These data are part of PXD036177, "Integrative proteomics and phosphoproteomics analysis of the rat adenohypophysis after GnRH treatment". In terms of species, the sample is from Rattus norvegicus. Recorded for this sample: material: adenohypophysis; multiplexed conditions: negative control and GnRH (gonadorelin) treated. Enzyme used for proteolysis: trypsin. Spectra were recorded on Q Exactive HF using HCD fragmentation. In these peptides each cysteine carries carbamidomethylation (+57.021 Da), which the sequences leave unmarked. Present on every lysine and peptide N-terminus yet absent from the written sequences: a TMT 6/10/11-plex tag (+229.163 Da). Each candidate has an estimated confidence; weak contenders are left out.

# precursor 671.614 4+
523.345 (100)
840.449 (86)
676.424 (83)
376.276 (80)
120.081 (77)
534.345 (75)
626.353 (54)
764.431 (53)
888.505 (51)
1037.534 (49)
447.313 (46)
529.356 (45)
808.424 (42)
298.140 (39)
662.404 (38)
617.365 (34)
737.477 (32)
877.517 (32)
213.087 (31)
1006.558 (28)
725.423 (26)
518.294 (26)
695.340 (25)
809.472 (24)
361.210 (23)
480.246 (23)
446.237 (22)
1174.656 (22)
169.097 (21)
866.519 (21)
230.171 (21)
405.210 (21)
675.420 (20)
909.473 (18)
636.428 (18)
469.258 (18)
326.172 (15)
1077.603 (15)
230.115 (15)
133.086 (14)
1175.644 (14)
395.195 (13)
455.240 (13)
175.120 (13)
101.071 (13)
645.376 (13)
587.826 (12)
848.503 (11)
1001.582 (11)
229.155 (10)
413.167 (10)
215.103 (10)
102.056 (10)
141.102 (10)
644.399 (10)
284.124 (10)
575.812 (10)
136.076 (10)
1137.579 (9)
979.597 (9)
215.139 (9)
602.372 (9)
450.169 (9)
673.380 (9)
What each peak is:
376.276 y1+ +K
447.313 y2+ +A
534.345 y3+ +S
662.404 y4+ +Q
809.472 y5+ +F
529.356 b3+ +SLV
676.424 b4+ +F
888.505 b6+ +PD
1001.582 b7+ +L
644.399 y4-H2O+
645.376 y4-NH3+
326.172 int(PDL)
101.071 imm(Q)
102.056 imm(E)
120.081 imm(F)
230.171 whole tag
Likeliest peptide: SLVFPDLSEASGVDDLFQSAK
Match confidence: confident, 99%
Close rivals: none in contention
Molecular formula: C115[13C]8H193N25[15N]2O39
Theoretical neutral mass: 2682.4158 Da
Matched intensity: 35%
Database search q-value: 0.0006